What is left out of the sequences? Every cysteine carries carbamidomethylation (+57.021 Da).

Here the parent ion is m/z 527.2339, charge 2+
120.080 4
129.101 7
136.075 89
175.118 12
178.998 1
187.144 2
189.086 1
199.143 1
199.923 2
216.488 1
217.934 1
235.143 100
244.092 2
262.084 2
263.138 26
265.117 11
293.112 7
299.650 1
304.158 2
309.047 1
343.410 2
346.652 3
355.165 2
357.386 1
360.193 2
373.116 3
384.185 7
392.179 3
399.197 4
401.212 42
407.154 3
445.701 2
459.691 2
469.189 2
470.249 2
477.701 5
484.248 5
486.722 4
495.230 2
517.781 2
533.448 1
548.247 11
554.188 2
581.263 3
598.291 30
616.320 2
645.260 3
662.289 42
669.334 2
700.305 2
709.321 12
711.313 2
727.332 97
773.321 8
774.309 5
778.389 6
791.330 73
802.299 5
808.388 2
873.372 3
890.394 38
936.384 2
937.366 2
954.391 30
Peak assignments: 136.075 -> Y immonium, 175.118 -> y1+, 235.143 -> a2+, 244.092 -> int. EN, 262.084 -> int. NM(ox), 263.138 -> b2+, 265.117 -> int. YE-CO, 293.112 -> int. YE, 304.158 -> y2+, 384.185 -> y3-NH3+, 392.179 -> b3+, 401.212 -> y3+, 407.154 -> int. YEN, 445.701 -> y7-CH4SO++, 469.189 -> y7-NH3++, 477.701 -> y7++, 484.248 -> y4-CH4SO+, 548.247 -> y4+, 554.188 -> int. YENM(ox), 598.291 -> y5-CH4SO+, 645.260 -> y5-NH3+, 662.289 -> y5+, 727.332 -> y6-CH4SO+, 773.321 -> y6-H2O+, 774.309 -> y6-NH3+, 791.330 -> y6+, 890.394 -> y7-CH4SO+, 936.384 -> y7-H2O+, 937.366 -> y7-NH3+, 954.391 -> y7+
Leading candidate: VYENM(ox)PER, near certain
Modifications: oxidation on M5
Mass error: -6.1 ppm
Intensity explained: 88%
Bonds covered: 7 of 7
Protein: Aconitate hydratase A (Fjoh_1952, A5FII8)
Location: 22-29
Species: Flavobacterium johnsoniae
Order not shown by the fragments: none

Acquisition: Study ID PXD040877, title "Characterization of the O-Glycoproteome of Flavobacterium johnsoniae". Taxon: Flavobacterium johnsoniae UW101. The sample: strain: UW101; material: soluble fraction; extract: SDS-PAGE gel bands, trypsin digest. The proteins were cleaved with trypsin. MS/MS acquired on Orbitrap Fusion Lumos.